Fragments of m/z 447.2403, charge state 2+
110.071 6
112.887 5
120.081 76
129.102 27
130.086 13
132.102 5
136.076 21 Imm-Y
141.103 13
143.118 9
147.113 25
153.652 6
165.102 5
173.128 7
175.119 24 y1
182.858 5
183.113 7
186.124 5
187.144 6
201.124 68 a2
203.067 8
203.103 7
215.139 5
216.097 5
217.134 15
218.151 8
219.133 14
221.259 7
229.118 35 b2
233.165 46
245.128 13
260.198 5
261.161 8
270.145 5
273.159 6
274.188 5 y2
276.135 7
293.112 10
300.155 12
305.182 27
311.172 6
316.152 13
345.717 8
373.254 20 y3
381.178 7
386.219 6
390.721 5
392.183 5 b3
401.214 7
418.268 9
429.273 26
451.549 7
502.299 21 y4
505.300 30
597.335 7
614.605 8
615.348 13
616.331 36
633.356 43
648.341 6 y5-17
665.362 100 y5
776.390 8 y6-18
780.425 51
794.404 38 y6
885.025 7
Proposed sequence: VEYEVVR 0.99
PTMs: none | Formula: C40H64N10O13 | Calculated mass: 892.4654 Da | Precursor error: +0.7 ppm | Matched intensity: 33% | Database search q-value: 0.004 | Observed mass: 892.466 Da | Order not fixed by the main ion series: none

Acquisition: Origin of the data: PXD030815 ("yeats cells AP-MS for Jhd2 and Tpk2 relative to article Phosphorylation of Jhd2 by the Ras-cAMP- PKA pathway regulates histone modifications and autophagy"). Species: Saccharomyces cerevisiae. Sample conditions: material: affinity-purified protein complexes from cell lysate; medium: YPD rich medium; time: grown to OD600 1.0; extract: anti-FLAG or IgG bead affinity purification, on-bead trypsin digest. For digestion, trypsin was used. Measured on Q Exactive HF (HCD).